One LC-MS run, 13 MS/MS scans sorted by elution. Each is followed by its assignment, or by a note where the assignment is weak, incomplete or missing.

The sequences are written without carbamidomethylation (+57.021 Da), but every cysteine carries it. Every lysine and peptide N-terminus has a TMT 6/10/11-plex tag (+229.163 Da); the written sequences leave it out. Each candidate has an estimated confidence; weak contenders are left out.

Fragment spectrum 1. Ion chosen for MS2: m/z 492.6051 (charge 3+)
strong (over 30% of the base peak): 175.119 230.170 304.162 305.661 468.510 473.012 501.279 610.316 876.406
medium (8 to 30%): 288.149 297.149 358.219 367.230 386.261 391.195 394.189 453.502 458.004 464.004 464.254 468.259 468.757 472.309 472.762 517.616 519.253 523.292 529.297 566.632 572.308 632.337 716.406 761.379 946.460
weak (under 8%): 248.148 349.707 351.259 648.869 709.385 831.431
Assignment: no confident match

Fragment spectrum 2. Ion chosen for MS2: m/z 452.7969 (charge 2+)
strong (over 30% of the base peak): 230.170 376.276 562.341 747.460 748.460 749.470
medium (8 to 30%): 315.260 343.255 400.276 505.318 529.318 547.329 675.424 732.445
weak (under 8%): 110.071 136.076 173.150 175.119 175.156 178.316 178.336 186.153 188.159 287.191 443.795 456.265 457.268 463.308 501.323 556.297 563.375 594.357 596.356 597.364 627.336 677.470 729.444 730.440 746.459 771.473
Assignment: unknown

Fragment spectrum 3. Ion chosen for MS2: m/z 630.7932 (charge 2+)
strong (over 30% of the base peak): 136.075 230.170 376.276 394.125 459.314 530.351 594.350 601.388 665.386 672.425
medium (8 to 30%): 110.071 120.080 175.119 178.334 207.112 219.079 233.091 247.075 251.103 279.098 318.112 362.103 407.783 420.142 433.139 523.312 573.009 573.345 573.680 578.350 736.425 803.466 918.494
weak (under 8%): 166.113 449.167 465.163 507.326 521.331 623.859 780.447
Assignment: not identified

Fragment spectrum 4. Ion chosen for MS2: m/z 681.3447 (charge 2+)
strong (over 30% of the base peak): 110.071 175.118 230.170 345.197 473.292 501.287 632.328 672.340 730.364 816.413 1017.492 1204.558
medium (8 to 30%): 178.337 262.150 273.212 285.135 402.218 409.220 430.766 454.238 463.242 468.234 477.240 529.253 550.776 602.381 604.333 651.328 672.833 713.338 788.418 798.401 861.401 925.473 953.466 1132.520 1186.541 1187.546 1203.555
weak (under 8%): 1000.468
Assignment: no peptide assigned

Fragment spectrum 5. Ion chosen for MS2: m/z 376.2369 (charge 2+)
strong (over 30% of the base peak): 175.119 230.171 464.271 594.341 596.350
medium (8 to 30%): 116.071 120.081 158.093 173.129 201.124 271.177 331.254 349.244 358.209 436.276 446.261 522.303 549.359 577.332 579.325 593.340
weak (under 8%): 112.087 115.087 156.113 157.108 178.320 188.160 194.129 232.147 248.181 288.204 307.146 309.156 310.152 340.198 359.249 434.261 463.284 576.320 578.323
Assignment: none found

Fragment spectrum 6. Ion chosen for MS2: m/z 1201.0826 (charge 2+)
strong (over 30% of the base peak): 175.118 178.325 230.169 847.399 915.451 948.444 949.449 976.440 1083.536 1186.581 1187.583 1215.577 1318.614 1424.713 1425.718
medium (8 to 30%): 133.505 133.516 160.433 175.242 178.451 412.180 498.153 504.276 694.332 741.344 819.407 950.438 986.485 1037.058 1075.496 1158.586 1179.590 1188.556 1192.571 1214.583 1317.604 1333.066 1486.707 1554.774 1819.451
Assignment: unassigned

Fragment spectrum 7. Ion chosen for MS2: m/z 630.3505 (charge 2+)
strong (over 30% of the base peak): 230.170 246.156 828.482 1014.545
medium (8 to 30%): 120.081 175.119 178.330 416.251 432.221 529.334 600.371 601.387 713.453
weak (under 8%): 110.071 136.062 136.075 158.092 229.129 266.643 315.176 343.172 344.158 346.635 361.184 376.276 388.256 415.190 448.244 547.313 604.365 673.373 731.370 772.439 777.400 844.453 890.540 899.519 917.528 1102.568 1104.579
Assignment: WVIEAAEGR, probability 50% or WIVEAAEGR, probability 10% or none of these, probability 40%
Two adjacent residues could be the other way round.
Marked peaks (first sequence): 175.12 = y1; 361.18 = y3; 432.22 = y4; 844.45 = y8; 416.25 = b1; 828.48 = b5; 899.52 = b6; 158.09 = y1-NH3; 343.17 = y3-H2O; 344.16 = y3-NH3; 415.19 = y4-NH3; 388.26 = a1; 230.17 = cleaved tag

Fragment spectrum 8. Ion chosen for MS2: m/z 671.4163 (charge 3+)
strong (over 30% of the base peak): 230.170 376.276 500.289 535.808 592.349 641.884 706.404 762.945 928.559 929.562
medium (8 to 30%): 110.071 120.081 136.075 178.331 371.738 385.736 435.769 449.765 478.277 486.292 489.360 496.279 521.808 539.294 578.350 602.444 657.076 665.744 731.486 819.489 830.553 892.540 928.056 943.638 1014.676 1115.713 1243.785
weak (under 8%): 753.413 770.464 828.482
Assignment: unknown

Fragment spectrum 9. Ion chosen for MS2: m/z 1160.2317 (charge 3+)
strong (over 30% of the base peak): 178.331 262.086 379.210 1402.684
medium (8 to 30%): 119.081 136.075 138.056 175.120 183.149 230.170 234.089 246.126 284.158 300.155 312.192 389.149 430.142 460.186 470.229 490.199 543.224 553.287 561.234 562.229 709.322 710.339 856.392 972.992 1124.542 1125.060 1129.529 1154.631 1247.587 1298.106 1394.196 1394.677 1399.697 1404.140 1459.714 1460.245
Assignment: no peptide assigned

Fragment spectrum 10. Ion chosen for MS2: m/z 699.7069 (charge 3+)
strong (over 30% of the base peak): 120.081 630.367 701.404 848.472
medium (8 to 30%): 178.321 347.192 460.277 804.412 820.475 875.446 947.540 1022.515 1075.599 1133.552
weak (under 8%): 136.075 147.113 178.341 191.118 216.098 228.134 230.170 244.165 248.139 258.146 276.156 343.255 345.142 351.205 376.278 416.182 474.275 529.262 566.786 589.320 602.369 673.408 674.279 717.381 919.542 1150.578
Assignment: no reliable match

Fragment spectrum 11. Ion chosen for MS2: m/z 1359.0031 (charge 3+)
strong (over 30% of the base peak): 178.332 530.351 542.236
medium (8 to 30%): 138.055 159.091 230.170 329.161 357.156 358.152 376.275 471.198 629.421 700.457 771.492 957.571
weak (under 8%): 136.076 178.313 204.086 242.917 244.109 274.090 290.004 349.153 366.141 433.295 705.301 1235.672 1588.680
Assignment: unassigned

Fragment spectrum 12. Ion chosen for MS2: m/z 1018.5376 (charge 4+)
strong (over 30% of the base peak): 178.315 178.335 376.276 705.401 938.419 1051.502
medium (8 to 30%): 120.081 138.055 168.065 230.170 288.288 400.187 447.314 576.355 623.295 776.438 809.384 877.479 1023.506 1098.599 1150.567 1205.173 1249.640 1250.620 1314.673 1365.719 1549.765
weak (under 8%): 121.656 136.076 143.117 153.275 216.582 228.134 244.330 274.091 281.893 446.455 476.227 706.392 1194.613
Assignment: not identified

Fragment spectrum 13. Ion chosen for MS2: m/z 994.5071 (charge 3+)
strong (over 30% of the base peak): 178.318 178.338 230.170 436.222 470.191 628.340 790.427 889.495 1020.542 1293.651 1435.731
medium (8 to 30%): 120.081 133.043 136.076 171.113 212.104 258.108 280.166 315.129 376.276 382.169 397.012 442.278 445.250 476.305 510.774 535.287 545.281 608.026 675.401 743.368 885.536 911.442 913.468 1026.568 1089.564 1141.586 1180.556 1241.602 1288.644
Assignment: not identified

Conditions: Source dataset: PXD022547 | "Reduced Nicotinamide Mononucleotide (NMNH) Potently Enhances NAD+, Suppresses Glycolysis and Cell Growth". The sample material stems from Homo sapiens. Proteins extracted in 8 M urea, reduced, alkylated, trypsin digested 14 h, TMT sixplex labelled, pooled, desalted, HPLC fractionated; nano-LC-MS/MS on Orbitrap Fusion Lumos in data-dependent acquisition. The sample: material: cultured cells. Peptides were generated by digestion with trypsin. Note that the data were acquired on Orbitrap Fusion Lumos with HCD fragmentation.